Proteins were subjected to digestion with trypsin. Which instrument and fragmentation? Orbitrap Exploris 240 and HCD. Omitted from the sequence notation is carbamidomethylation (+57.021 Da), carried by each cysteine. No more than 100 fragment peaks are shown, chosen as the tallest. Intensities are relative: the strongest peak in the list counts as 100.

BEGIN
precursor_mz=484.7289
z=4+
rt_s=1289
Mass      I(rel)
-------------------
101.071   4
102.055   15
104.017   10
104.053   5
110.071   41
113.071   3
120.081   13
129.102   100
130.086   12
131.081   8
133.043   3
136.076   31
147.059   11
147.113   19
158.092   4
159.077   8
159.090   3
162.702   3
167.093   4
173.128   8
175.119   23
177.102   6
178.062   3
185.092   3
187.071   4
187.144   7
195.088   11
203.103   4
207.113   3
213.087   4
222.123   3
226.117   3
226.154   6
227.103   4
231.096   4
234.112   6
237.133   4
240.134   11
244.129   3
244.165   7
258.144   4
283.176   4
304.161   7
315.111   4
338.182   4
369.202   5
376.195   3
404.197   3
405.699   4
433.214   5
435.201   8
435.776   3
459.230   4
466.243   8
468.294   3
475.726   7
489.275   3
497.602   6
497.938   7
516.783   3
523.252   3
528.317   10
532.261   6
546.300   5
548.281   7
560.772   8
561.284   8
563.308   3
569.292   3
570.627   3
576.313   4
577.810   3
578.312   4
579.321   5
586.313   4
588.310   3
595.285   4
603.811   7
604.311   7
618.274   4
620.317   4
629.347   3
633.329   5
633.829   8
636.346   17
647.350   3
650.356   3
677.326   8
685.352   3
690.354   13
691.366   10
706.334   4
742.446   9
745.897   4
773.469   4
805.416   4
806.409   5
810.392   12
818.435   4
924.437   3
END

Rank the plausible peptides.
KKDVDDDGEEKELMER
Assignment confidence: 99%

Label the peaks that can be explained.
102.055 (imm(E)) | 104.053 (imm(M)) | 129.102 (b2++) | 158.092 (y1-NH3) | 175.119 (y1) | 304.161 (y2) | 435.201 (y3) | 459.230 (y7-NH3++) | 523.252 (y8-H2O++) | 532.261 (y8++) | 548.281 (y4) | 560.772 (y9++) | 569.292 (b5-NH3) | 586.313 (b5) | 618.274 (y10++) | 677.326 (y5) | 805.416 (y6)

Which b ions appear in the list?
b2 and b5.